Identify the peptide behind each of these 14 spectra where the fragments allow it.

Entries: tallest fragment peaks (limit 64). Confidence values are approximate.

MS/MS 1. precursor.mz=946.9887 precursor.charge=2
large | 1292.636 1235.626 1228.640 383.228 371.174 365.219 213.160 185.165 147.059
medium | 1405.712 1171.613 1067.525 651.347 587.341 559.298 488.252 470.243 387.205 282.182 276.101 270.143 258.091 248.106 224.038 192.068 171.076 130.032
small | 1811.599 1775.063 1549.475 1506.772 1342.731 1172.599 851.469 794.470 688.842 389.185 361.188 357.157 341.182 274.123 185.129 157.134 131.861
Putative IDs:
1. IVC[+71.0371]TIGPASESIE[+14.0157]M[+15.9949]LTK: 35%
Assignments: 651.347 [y5]; 851.469 [y7]; 1067.525 [y9]; 1235.626 [y11]; 1292.636 [y12]; 1405.712 [y13]; 1506.772 [y14]; 213.160 [b2]; 387.205 [b3]; 488.252 [b4]; 587.341 [y5-CH4SO]; 1171.613 [y11-CH4SO]; 1228.640 [y12-CH4SO]; 470.243 [b4-H2O]; 185.165 [a2]; 248.106 [C[+71.0371]T-CO internal]; 258.091 [C[+71.0371]T-H2O internal]; 274.123 [VC[+71.0371] internal]; 276.101 [C[+71.0371]T internal]; 371.174 [C[+71.0371]TI-H2O internal]; 389.185 [C[+71.0371]TI internal]

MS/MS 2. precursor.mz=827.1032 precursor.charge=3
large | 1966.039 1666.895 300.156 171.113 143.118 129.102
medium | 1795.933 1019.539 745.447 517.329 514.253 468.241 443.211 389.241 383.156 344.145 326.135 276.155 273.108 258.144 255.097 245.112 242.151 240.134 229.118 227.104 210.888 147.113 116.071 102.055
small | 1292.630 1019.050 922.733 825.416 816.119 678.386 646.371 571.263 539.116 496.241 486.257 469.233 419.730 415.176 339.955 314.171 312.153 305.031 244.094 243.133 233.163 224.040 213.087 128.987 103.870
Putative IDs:
1. AVEE[Methyl]AGIEPVDRPEIDVEKIEK: 60%
2. AVE[Methyl]EAGIEPVDRPEIDVEKIEK: 30%
Organism: Bacillus subtilis
Assignments (best match): 147.113 [y1]; 276.155 [y2]; 389.241 [y3]; 517.329 [y4]; 646.371 [y5]; 745.447 [y6]; 678.386 [y11^2]; 1666.895 [y14]; 1795.933 [y15]; 1966.039 [y17]; 1019.050 [y18^2]; 171.113 [b2]; 300.156 [b3]; 443.211 [b4]; 514.253 [b5]; 571.263 [b6]; 129.102 [y1-H2O]; 258.144 [y2-H2O]; 496.241 [b5-H2O]; 143.118 [a2]; 486.257 [a5]; 227.104 [EP internal]; 229.118 [VE internal]; 242.151 [AGI internal]; 243.133 [IE internal]; 245.112 [EE[Methyl]-CO internal]; 255.097 [EE[Methyl]-H2O internal]; 273.108 [EE[Methyl] internal]; 312.153 [PVD internal]; 326.135 [EE[Methyl]A-H2O internal]; 344.145 [EE[Methyl]A internal]; 102.055 [immonium E]

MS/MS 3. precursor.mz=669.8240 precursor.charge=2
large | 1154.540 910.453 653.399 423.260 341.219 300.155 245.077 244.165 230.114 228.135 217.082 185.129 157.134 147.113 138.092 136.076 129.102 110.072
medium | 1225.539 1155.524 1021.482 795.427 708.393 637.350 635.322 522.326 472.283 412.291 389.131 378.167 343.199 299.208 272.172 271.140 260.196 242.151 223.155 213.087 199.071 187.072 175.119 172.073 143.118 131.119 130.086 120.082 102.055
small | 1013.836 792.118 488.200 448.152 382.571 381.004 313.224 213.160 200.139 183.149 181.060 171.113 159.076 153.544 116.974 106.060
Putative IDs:
1. LADEN[Deamidated]SADVYLK: 99%
Intensity explained: 54% | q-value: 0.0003 | Organism: Bacillus subtilis | Order taken from the database: none
Assignments: 147.113 [y1]; 260.196 [y2]; 423.260 [y3]; 522.326 [y4]; 637.350 [y5]; 708.393 [y6]; 795.427 [y7]; 910.453 [y8]; 1154.540 [y10]; 1225.539 [y11]; 185.129 [b2]; 300.155 [b3]; 129.102 [y1-H2O]; 130.086 [y1-NH3]; 1021.482 [y9-H2O]; 157.134 [a2]; 159.076 [SA internal]; 187.072 [AD internal]; 217.082 [DE-CO internal]; 245.077 [DE internal]; 378.167 [DVY internal]; 389.131 [N[Deamidated]SAD internal]; 102.055 [immonium E]; 136.076 [immonium Y]

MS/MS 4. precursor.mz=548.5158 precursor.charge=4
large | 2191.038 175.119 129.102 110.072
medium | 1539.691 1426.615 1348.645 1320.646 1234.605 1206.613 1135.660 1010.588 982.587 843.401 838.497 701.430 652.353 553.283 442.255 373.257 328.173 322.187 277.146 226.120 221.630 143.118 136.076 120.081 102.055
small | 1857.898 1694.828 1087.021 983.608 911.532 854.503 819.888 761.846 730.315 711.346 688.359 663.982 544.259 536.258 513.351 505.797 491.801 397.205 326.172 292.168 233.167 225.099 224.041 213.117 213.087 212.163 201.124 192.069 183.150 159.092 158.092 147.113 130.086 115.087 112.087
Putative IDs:
1. RGNPNRM[Oxidation]NPSDSSIAVSSER selected as M+1: 50%
Assignments: 175.119 [y1]; 1348.645 [y13]; 328.173 [b3]; 213.117 [b4^2]; 158.092 [y1-NH3]; 102.055 [immonium E]; 112.087 [immonium R-NH3]

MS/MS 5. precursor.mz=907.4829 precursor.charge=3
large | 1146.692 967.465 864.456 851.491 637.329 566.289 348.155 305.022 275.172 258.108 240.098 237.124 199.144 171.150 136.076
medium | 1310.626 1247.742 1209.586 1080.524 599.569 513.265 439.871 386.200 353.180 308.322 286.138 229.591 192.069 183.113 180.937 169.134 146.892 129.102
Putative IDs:
1. VVENAKPLPVVTYTEICNLAYQGAK: 90%
Organism: Bacillus subtilis
Assignments: 275.172 [y3]; 566.289 [y5]; 637.329 [y6]; 864.456 [y8]; 967.465 [y9]; 1209.586 [y11]; 1310.626 [y12]; 199.144 [b2]; 513.265 [b5]; 851.491 [b8]; 1146.692 [b11]; 1247.742 [b12]; 129.102 [y1-H2O]; 386.200 [y4-NH3]; 171.150 [a2]; 136.076 [immonium Y]

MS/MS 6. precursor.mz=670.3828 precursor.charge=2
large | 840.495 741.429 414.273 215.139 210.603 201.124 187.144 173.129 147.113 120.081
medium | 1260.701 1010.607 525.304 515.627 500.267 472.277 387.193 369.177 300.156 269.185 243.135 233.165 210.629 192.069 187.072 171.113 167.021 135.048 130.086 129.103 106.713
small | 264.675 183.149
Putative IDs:
1. SLEGLVAQQPGIK: 99%
Intensity explained: 69% | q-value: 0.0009 | Organism: Bacillus subtilis | Order taken from the database: S1-L2, A7-Q9, P10-I12
Assignments: 147.113 [y1]; 414.273 [y4]; 741.429 [y7]; 840.495 [y8]; 1010.607 [y10]; 201.124 [b2]; 387.193 [b4]; 129.103 [y1-H2O]; 130.086 [y1-NH3]; 525.304 [y5-NH3]; 369.177 [b4-H2O]; 173.129 [a2]; 171.113 [GL internal]; 187.072 [EG internal]; 215.139 [LE-CO internal]; 243.135 [LE internal]; 300.156 [LEG internal]

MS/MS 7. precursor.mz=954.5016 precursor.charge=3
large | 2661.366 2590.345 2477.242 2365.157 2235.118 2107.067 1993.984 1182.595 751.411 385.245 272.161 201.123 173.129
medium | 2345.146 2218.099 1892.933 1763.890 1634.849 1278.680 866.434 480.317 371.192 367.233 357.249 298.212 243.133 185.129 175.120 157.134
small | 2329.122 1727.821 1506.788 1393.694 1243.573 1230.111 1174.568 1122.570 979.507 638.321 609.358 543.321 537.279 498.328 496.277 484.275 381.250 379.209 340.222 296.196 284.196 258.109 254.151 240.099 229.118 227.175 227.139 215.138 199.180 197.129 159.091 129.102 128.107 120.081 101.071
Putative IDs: no confident match

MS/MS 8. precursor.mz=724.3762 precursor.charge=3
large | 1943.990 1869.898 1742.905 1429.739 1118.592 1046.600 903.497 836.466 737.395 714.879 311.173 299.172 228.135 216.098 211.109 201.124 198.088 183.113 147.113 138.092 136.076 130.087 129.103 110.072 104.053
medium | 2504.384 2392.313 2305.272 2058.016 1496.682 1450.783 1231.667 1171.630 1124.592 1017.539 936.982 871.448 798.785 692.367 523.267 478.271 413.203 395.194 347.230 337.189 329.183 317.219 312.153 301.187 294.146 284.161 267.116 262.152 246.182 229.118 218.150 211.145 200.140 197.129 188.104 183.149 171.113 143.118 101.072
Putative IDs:
1. LNAMYQAAHHQ[Deamidated]FVASALAVK: 80%
Assignments: 147.113 [y1]; 246.182 [y2]; 317.219 [y3]; 1450.783 [y14]; 936.982 [y17^2]; 1943.990 [y18]; 2058.016 [y19]; 228.135 [b2]; 299.172 [b3]; 129.103 [y1-H2O]; 130.087 [y1-NH3]; 211.109 [b2-NH3]; 200.140 [a2]; 329.183 [VASA internal]; 101.072 [immonium Q]; 104.053 [immonium M]; 110.072 [immonium H]; 136.076 [immonium Y]

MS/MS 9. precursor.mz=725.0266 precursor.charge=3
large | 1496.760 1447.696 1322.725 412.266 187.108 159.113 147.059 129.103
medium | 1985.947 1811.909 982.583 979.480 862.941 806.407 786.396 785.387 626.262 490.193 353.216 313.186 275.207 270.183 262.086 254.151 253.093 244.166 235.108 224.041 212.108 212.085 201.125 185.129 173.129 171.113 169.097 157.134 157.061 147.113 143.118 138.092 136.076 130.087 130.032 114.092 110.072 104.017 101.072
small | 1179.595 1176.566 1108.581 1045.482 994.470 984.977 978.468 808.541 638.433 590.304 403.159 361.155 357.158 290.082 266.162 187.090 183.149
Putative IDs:
1. SVC[+71.0371]SLDC[+71.0371]PDQC[+71.0371]GLLIHKK selected as M+1: 90%
Organism: Bacillus subtilis
Assignments: 147.113 [y1]; 275.207 [y2]; 412.266 [y3]; 638.433 [y5]; 808.541 [y7]; 982.583 [y8]; 1322.725 [y11]; 1496.760 [y12]; 806.407 [y13^2]; 862.941 [y14^2]; 1811.909 [y15]; 1985.947 [y16]; 187.108 [b2]; 361.155 [b3]; 129.103 [y1-H2O]; 130.087 [y1-NH3]; 984.977 [y16-NH3^2]; 169.097 [b2-H2O]; 159.113 [a2]; 143.118 [GL-CO internal]; 171.113 [GL internal]; 173.129 [SL-CO internal]; 201.125 [SL internal]; 262.086 [C[+71.0371]S internal]; 266.162 [HK internal]; 290.082 [DC[+71.0371] internal]; 490.193 [C[+71.0371]SLD internal]; 101.072 [immonium Q]; 110.072 [immonium H]

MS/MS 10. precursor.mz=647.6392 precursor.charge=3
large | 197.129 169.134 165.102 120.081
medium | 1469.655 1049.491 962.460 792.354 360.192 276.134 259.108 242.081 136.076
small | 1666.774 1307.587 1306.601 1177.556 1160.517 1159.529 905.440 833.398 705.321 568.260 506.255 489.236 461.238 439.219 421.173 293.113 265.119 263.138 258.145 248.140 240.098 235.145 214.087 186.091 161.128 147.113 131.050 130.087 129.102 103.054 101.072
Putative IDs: unidentified

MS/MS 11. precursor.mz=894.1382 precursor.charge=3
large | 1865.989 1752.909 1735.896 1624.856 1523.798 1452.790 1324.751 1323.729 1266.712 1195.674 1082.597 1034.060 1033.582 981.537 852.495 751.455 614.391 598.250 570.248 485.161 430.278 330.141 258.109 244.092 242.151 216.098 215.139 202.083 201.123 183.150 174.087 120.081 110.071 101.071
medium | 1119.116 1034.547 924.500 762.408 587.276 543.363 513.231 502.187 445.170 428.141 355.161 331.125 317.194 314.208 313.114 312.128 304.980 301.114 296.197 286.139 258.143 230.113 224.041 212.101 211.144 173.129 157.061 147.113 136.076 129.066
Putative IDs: unassigned

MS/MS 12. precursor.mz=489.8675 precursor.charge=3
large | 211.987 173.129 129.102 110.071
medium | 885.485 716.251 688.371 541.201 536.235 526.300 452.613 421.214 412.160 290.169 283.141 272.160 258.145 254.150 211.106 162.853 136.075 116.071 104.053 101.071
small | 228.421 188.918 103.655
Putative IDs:
1. EYHEC[+71.0371]QADME[+14.0157]K: 40%
Assignments: 290.169 [y2]; 421.214 [y3]; 211.106 [y3^2]; 536.235 [y4]; 129.102 [y1-H2O]; 272.160 [y2-H2O]; 412.160 [b3-H2O]; 541.201 [b4-H2O]; 101.071 [immonium Q]; 104.053 [immonium M]; 110.071 [immonium H]; 136.075 [immonium Y]

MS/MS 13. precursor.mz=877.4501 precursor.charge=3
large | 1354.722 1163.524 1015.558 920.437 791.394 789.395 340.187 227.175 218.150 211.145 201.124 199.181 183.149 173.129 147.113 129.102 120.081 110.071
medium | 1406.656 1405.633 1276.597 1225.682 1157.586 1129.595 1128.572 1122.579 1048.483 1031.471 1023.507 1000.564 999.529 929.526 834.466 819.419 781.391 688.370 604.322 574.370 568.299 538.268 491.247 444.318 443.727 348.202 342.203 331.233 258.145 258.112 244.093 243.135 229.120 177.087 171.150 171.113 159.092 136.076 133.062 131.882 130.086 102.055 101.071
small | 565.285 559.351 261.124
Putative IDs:
1. ILPLHPESGAPLELDQECEDLLAK: 90%
Organism: Bacillus subtilis
Assignments: 147.113 [y1]; 218.150 [y2]; 331.233 [y3]; 444.318 [y4]; 559.351 [y5]; 791.394 [y7]; 920.437 [y8]; 1048.483 [y9]; 1163.524 [y10]; 1276.597 [y11]; 1405.633 [y12]; 227.175 [b2]; 574.370 [b5]; 1015.558 [b10]; 1225.682 [b12]; 1354.722 [b13]; 129.102 [y1-H2O]; 130.086 [y1-NH3]; 201.124 [y2-NH3]; 1031.471 [y9-NH3]; 199.181 [a2]; 183.149 [LP-CO internal]; 211.145 [LP internal]; 229.120 [LD internal]; 243.135 [LE internal]; 244.093 [DQ internal]; 340.187 [PLE internal]; 342.203 [DLL internal]; 348.202 [PLH internal]; 568.299 [PLELD internal]; 101.071 [immonium Q]; 102.055 [immonium E]; 110.071 [immonium H]

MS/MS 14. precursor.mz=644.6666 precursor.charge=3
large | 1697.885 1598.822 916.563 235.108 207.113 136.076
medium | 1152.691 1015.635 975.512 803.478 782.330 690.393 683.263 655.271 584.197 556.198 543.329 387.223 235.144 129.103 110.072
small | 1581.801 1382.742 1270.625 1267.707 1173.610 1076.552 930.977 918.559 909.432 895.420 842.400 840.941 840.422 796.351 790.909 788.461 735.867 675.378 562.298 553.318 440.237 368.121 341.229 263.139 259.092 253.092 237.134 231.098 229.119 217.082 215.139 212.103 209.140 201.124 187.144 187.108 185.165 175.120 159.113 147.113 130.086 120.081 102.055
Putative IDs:
1. AYVSEDDHVLLFRPE[Methyl]K: 85%
Intensity explained: 82% | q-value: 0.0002 | Organism: Bacillus subtilis | Order taken from the database: S4-E5, P14-E15
Assignments: 147.113 [y1]; 387.223 [y3]; 543.329 [y4]; 690.393 [y5]; 803.478 [y6]; 916.563 [y7]; 1015.635 [y8]; 1152.691 [y9]; 1267.707 [y10]; 1382.742 [y11]; 1598.822 [y13]; 1697.885 [y14]; 930.977 [y15^2]; 235.108 [b2]; 129.103 [y1-H2O]; 130.086 [y1-NH3]; 1581.801 [y13-NH3]; 790.909 [y13-H2O^2]; 840.941 [y14-NH3^2]; 207.113 [a2]; 159.113 [VS-CO internal]; 187.108 [VS internal]; 209.140 [HV-CO internal]; 217.082 [SE internal]; 235.144 [YV-CO internal]; 237.134 [HV internal]; 253.092 [DH internal]; 263.139 [YV internal]; 368.121 [DDH internal]; 102.055 [immonium E]; 110.072 [immonium H]; 120.081 [immonium F]; 136.076 [immonium Y]

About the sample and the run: The specimen is from Bacillus subtilis subsp. subtilis str. 168. Peptides were generated by digestion with trypsin. MS used: Q Exactive.